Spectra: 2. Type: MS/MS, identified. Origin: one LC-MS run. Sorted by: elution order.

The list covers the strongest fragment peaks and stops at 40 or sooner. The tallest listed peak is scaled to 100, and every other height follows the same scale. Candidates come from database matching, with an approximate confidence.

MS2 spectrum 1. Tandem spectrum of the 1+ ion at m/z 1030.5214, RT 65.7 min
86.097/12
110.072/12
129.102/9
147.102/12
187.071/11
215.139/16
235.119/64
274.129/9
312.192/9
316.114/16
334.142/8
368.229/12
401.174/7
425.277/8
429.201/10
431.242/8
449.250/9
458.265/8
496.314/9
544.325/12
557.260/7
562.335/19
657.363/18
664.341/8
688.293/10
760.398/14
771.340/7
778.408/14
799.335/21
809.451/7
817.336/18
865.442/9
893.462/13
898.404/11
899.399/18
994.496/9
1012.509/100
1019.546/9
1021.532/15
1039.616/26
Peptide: HPTIISESF [95%]
Explained intensity: 52%
Stretches of unproven order: T3-I4, S6-E7
Annotation: imm(L/I) (86.10), imm(H) (110.07), internal TI (215.14), b2+ (235.12), internal PTI (312.19), internal PTII (425.28), b4-H2O+ (431.24), b4+ (449.25), b5-H2O+ (544.33), b5+ (562.34), b7-H2O+ (760.40), b7+ (778.41), b8+ (865.44), y8+ (893.46), precursor-H2O+ (1012.51)

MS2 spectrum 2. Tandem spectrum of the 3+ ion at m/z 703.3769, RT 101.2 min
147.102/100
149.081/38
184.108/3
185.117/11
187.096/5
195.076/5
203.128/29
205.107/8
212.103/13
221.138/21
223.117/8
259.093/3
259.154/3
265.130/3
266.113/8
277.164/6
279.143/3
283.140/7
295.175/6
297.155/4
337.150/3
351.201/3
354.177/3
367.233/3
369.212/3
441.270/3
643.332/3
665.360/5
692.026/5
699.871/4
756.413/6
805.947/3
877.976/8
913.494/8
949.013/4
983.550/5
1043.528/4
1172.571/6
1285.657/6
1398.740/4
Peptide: NPAAGSVILLENLRFHVEE [99%]
Explained intensity: 30%
Stretches of unproven order: G5-S6, N12-E19
Annotation: a2+ (184.11), b2-NH3+ (195.08), b2+ (212.10), y2-H2O+ (259.09), b3-H2O+ (265.13), b3-NH3+ (266.11), b3+ (283.14), internal PAAG (297.16), b4-NH3+ (337.15), b4+ (354.18), y10++ (643.33), y18+++ (665.36), y11++ (699.87), y12++ (756.41), y13++ (805.95), y15++ (877.98), y16++ (913.49), y17++ (949.01), y8+ (1043.53), y9+ (1172.57), y10+ (1285.66), y11+ (1398.74)

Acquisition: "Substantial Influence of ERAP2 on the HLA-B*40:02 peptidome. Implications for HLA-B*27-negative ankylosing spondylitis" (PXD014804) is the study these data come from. Sample origin: Homo sapiens. The sample: strain: HMy2.C1R transfected with HLA-B*40:02; material: B lymphoblastoid cells; extract: HLA class I-bound peptides (W6/32 immunoaffinity, acid elution). These peptides were analyzed without prior protease digestion. The measurements used Q Exactive as the mass spectrometer and HCD for fragmentation.